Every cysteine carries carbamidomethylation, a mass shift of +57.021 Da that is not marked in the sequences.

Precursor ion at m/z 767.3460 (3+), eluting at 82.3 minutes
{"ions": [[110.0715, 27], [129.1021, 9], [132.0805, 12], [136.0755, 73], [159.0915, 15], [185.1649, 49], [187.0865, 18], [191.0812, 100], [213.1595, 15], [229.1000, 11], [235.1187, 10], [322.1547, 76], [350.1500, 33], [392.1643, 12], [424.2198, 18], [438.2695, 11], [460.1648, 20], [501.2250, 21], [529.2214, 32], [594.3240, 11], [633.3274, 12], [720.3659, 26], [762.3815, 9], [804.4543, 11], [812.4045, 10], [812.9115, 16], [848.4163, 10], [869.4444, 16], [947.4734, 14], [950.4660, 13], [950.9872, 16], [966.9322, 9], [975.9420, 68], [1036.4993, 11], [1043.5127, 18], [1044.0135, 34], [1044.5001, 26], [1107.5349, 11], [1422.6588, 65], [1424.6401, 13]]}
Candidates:
* YWPMYHPSMASTQSQTQTR | 0.90
Formula: C100H146N28O31S2
Theoretical neutral mass: 2299.0150 Da
Explained intensity: 51%
Taxon: Homo sapiens
Observed mass: 2299.016 Da
Residues whose order the peaks leave open: Y1-W2, P3-H6, P7-M9, S11-T12, Q15-R19
Fragment ions:
mz,ion
110.07,imm H
136.08,imm Y
159.09,imm W
229.10,internal PM
235.12,internal HP
322.15,a2
350.15,b2
392.16,internal PMY
529.22,internal PMYH
633.33,y5
720.37,y6
848.42,y7
966.93,y17-H2O++
975.94,y17++
1036.50,y9
1107.53,y10
1422.66,y13

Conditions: The sample originates from Homo sapiens. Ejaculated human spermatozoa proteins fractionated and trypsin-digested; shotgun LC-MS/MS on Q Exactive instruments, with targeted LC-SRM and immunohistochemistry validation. Conditions of this sample: material: ejaculated spermatozoa. Digestion enzyme: trypsin. The method of fragmentation was HCD.